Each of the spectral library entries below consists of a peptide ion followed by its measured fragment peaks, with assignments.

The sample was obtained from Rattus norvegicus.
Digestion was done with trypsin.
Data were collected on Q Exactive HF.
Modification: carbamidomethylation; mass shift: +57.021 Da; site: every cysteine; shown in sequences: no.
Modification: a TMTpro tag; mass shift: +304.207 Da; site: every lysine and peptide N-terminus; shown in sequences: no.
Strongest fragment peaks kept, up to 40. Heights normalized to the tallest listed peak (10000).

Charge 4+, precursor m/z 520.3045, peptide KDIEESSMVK
pk 110.071 1720;
pk 203.121 441;
pk 230.170 709;
pk 233.180 428;
pk 305.214 1113 intact tag;
pk 323.225 429;
pk 388.288 599;
pk 440.283 758;
pk 450.317 521;
pk 451.320 10000 y1;
pk 452.283 995;
pk 538.352 473;
pk 550.388 5576 y2;
pk 561.347 453;
pk 589.341 743;
pk 681.429 809 y3;
pk 737.516 432 b1;
pk 852.543 3992 b2;
pk 965.627 3640 b3;
pk 1066.588 617;
pk 1066.676 587 a4;
pk 1094.670 6245 b4;
pk 1135.607 496;
pk 1150.609 435;
pk 1195.717 764 a5;
pk 1219.632 988;
pk 1223.641 422;
pk 1223.712 3967 b5;
pk 1240.649 425;
pk 1282.749 768 a6;
pk 1292.734 3689 b6-H2O;
pk 1310.744 3464 b6;
pk 1351.775 624;
pk 1361.755 1425;
pk 1369.782 2073 a7;
pk 1379.766 6753 b7-H2O;
pk 1397.776 4741 b7;
pk 1500.821 492 a8;
pk 1510.806 660 b8-H2O;
pk 1528.816 485 b8
How sure: near certain

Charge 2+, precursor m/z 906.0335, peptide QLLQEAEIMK
pk 110.071 573;
pk 169.097 483;
pk 175.119 538;
pk 230.170 1083;
pk 233.180 822;
pk 240.134 601;
pk 305.215 1276 intact tag;
pk 323.225 990;
pk 348.257 574;
pk 388.290 472;
pk 405.278 444 a1;
pk 433.273 3083 b1;
pk 451.320 2507 y1;
pk 518.363 448 a2;
pk 546.358 2438 b2;
pk 582.361 2000 y2;
pk 659.441 2324 b3;
pk 695.446 1449 y3;
pk 787.501 1725 b4;
pk 792.405 421;
pk 824.487 894 y4;
pk 895.524 1849 y5;
pk 898.022 582;
pk 916.542 2190 b5;
pk 987.582 735 b6;
pk 988.583 811 b6 iso1;
pk 1024.568 1246 y6;
pk 1116.623 3152 b7;
pk 1135.602 435 y7-NH3;
pk 1152.626 1260 y7;
pk 1229.708 1904 b8;
pk 1265.711 1047 y8;
pk 1360.748 969 b9;
pk 1378.793 981 y9;
pk 1579.899 431;
pk 1632.906 726;
pk 1636.917 672;
pk 1650.926 5547;
pk 1654.939 3821;
pk 1811.067 10000 prec
How sure: near certain

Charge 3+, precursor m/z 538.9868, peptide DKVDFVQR
pk 110.071 1158;
pk 120.081 921 imm F;
pk 175.119 2463 y1;
pk 181.097 1102;
pk 199.108 1086;
pk 230.170 996;
pk 305.215 848 intact tag;
pk 334.666 816;
pk 451.320 1679;
pk 505.331 1299;
pk 508.341 1813;
pk 549.314 4656 y4;
pk 565.363 1907;
pk 668.324 1246;
pk 675.341 836;
pk 739.360 1067;
pk 765.478 1887;
pk 772.394 781;
pk 906.503 815;
pk 910.516 815;
pk 1035.576 1040;
pk 1038.586 1324;
pk 1066.638 3328 b4;
pk 1195.711 798 y7;
pk 1213.707 1789 b5;
pk 1228.661 779;
pk 1275.645 957;
pk 1284.678 1955;
pk 1292.674 1597;
pk 1294.671 4475;
pk 1298.694 1530;
pk 1300.695 1823;
pk 1302.699 6040;
pk 1322.670 1138;
pk 1330.694 893;
pk 1436.786 782;
pk 1440.797 1507;
pk 1453.807 9830;
pk 1457.820 10000;
pk 1614.946 5593 prec
How sure: near certain